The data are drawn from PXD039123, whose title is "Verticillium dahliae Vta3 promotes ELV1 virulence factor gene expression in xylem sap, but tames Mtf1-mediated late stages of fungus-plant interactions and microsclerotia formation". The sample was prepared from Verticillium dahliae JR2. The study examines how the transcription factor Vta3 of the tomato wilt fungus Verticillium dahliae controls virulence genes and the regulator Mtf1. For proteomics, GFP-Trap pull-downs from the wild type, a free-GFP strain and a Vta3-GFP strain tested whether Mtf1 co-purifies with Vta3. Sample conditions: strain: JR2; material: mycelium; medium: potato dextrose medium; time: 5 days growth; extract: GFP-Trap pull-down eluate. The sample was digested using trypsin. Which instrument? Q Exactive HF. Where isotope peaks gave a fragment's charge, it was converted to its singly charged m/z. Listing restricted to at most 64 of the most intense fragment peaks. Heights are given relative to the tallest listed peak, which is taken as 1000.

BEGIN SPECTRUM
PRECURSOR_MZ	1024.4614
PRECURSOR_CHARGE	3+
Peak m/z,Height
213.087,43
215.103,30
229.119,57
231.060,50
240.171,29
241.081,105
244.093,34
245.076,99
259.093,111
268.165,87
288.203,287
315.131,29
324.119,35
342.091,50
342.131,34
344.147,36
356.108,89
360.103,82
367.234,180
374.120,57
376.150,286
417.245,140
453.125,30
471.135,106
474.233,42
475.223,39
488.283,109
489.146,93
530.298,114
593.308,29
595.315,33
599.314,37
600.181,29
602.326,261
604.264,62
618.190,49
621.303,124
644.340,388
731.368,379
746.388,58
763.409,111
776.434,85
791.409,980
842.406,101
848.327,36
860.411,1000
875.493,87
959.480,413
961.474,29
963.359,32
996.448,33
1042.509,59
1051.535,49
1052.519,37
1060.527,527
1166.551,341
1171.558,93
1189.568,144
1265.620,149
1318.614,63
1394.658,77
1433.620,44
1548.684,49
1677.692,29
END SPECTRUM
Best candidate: [+57.0215]-IPVYNFPYDVEEDDEETVEENAELR (75%)
Fragment annotation: 288.203 (y2), 417.245 (y3), 488.283 (y4), 602.326 (y5), 731.368 (y6), 860.411 (y7), 959.480 (y8), 1060.527 (y9), 1189.568 (y10), 1318.614 (y11), 268.165 (b2), 367.234 (b3), 530.298 (b4), 644.340 (b5), 791.409 (b6), 1166.551 (b9), 1265.620 (b10), 1394.658 (b11), 842.406 (y7-H2O), 1042.509 (y9-H2O), 1171.558 (y10-H2O), 240.171 (a2), 763.409 (a6), 215.103 (internal DV), 229.119 (internal VE), 231.060 (internal DD), 241.081 (internal EE-H2O), 244.093 (internal EN), 245.076 (internal ED), 259.093 (internal EE), 315.131 (internal ENA), 342.091 (internal EDD-H2O), 344.147 (internal DVE), 356.108 (internal EED-H2O), 360.103 (internal EDD), 374.120 (internal EED), 376.150 (internal PYD), 474.233 (internal PVYN), 489.146 (internal EEDD), 604.264 (internal PYDVE), 621.303 (internal PVYNF)